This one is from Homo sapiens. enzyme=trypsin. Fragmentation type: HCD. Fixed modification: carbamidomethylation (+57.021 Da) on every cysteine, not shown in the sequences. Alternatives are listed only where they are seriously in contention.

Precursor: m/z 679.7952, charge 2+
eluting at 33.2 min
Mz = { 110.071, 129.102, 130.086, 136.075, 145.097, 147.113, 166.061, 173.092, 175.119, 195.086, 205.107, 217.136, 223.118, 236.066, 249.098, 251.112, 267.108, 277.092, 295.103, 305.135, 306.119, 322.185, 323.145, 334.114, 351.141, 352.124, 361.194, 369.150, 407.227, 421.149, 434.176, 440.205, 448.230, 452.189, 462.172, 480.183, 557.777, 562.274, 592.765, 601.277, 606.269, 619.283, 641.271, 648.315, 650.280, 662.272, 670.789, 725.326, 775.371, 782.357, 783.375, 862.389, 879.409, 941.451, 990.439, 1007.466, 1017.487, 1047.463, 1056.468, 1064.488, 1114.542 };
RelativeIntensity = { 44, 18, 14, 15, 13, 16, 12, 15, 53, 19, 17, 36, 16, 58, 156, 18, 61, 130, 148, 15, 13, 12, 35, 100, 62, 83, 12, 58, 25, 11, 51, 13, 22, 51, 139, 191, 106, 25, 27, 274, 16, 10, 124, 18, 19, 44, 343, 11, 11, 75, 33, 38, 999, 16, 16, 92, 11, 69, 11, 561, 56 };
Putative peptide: [Acetyl]-DHGQPGYNSWR
How sure: firm
PTMs: acetylation on the N-terminus; Mass error: -3.0 ppm; Protein match: Lactoperoxidase (LPO, P22079); Protein positions: 560-570; Organism: Homo sapiens; Observed mass: 1357.576 Da
Fragment annotation: y7 at 879.409; y9 at 1064.488; p-H2O(2+) at 670.789; y10(2+) at 601.277; b4 at 480.183; b2 at 295.103; b4-H2O at 462.172; b2-H2O at 277.092; b3-H2O at 334.114; y8 at 1007.466; b3 at 352.124; y6 at 782.357; y9-NH3 at 1047.463; a2 at 267.108; y1 at 175.119; a4 at 452.189; immonium H at 110.071; y7-NH3 at 862.389; int(HGQ) at 323.145; y10-NH3(2+) at 592.765; y4 at 562.274; y3 at 448.230; int(HG) at 195.086; y8-NH3 at 990.439; immonium Y at 136.075; y7(2+) at 440.205; y2 at 361.194